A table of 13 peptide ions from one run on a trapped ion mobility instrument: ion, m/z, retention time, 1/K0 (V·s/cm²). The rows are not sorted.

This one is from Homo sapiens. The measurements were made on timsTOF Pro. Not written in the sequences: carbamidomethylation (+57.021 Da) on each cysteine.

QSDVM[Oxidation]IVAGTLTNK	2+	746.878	50.3	1.017
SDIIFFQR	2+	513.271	62.0	0.855
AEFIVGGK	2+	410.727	35.0	0.759
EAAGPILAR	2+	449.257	31.1	0.796
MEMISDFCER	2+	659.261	53.6	0.941
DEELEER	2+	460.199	19.2	0.806
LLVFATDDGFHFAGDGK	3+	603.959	74.8	0.879
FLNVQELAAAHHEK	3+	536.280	43.2	0.859
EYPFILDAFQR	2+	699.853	87.1	0.981
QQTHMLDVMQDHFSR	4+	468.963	47.0	0.818
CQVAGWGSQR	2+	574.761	28.4	0.882
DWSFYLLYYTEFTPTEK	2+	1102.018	106.5	1.229
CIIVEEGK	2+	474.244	29.7	0.828